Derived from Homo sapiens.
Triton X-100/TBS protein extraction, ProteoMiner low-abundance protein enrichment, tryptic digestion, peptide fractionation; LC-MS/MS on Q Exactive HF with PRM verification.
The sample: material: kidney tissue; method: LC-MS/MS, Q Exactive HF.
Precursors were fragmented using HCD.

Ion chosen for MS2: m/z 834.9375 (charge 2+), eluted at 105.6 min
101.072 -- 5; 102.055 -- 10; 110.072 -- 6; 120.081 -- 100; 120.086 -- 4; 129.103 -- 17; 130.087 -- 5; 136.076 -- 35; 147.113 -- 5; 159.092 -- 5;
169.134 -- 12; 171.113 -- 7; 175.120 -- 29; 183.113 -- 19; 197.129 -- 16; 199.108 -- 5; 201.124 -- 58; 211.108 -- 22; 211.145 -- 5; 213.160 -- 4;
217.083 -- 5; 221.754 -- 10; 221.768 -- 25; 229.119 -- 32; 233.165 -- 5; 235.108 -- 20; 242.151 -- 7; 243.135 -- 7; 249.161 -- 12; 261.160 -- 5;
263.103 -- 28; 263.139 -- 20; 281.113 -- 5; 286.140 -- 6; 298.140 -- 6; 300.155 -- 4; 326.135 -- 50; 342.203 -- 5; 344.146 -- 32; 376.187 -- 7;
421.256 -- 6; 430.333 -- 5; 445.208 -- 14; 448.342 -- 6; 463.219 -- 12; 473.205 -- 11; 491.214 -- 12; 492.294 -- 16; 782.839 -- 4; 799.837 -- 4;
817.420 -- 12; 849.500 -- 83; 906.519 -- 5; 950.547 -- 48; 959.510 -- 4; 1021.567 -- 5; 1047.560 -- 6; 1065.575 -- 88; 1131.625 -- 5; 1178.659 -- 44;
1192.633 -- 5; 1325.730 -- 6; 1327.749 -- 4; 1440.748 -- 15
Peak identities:
a1	102.055
F immonium	120.081
int TP-CO	171.113
y1	175.120
int TP	199.108
a2	201.124
b2-H2O	211.108
int DT	217.083
b2	229.119
int FL-CO	233.165
int DF-CO	235.108
int FL	261.160
int DF	263.103
b3-H2O	326.135
b3	344.146
int DFL	376.187
y3	421.256
a4	463.219
b4-H2O	473.205
b4	491.214
y4	492.294
y7	849.500
y8	950.547
y9-H2O	1047.560
y9	1065.575
y10	1178.659
y11	1325.730
y12	1440.748
Top hit: EVDFLDTPFIAFVR, secure, 99%
Modified residues: none | Elemental formula: C80H117N17O22 | Bond coverage: 9 of 13 | Organism: Homo sapiens | Measured neutral mass: 1667.860 Da | Residues whose order the peaks leave open: E1-V2, P8-I10, F12-V13